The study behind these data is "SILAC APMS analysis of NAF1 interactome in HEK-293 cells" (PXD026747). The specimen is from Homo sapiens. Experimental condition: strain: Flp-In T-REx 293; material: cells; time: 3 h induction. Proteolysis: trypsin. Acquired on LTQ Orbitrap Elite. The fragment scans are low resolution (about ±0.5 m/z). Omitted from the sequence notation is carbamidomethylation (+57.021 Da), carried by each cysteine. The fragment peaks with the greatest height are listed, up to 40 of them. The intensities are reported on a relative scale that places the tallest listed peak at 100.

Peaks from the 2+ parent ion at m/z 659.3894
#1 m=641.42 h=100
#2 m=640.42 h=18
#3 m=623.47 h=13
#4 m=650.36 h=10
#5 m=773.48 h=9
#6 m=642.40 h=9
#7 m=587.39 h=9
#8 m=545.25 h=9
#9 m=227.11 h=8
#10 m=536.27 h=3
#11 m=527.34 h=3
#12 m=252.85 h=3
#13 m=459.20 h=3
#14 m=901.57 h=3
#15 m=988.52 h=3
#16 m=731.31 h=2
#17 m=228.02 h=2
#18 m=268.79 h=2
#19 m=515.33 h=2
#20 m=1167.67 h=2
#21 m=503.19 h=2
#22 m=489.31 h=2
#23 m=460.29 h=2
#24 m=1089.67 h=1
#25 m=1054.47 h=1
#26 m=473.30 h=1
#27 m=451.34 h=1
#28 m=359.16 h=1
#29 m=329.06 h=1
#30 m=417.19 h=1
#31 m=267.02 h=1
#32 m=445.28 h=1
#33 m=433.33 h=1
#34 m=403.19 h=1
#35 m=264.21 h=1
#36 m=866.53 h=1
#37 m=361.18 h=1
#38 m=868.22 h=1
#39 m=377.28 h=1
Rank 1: LDTSQWPLLLK(+4.03)
Est. probability: 99%
Not ruled out: none
Modifications: a SILAC label on K11
Formula: C62H96[2H]4N14O17
Calculated mass: 1316.7642 Da
Precursor mass error: +0.0 ppm
Explained intensity: 22%
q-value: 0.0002
Source protein: H/ACA ribonucleoprotein complex subunit DKC1 (DKC1, O60832)
Protein positions: 47-57
Taxon: Homo sapiens
Measured neutral mass: 1316.764 Da
Residues whose order the peaks leave open: L1-T3, P7-L8, L10-K11
Matched peaks:
#1 m=641.42 h=100 [unassigned]
#2 m=640.42 h=18 [unassigned]
#3 m=623.47 h=13 [unassigned]
#4 m=650.36 h=10 [precursor-18^2]
#5 m=773.48 h=9 [y6]
#6 m=642.40 h=9 [unassigned]
#7 m=587.39 h=9 [y5]
#8 m=545.25 h=9 [b5]
#9 m=227.11 h=8 [unassigned]
#10 m=536.27 h=3 [y9-18^2]
#11 m=527.34 h=3 [b5-18]
#12 m=252.85 h=3 [unassigned]
#13 m=459.20 h=3 [unassigned]
#14 m=901.57 h=3 [y7]
#15 m=988.52 h=3 [y8]
#16 m=731.31 h=2 [b6]
#17 m=228.02 h=2 [unassigned]
#18 m=268.79 h=2 [unassigned]
#19 m=515.33 h=2 [unassigned]
#20 m=1167.67 h=2 [unassigned]
#21 m=503.19 h=2 [unassigned]
#22 m=489.31 h=2 [unassigned]
#23 m=460.29 h=2 [unassigned]
#24 m=1089.67 h=1 [unassigned]
#25 m=1054.47 h=1 [unassigned]
#26 m=473.30 h=1 [unassigned]
#27 m=451.34 h=1 [unassigned]
#28 m=359.16 h=1 [unassigned]
#29 m=329.06 h=1 [unassigned]
#30 m=417.19 h=1 [unassigned]
#31 m=267.02 h=1 [unassigned]
#32 m=445.28 h=1 [unassigned]
#33 m=433.33 h=1 [unassigned]
#34 m=403.19 h=1 [unassigned]
#35 m=264.21 h=1 [y2]
#36 m=866.53 h=1 [unassigned]
#37 m=361.18 h=1 [unassigned]
#38 m=868.22 h=1 [unassigned]
#39 m=377.28 h=1 [y3]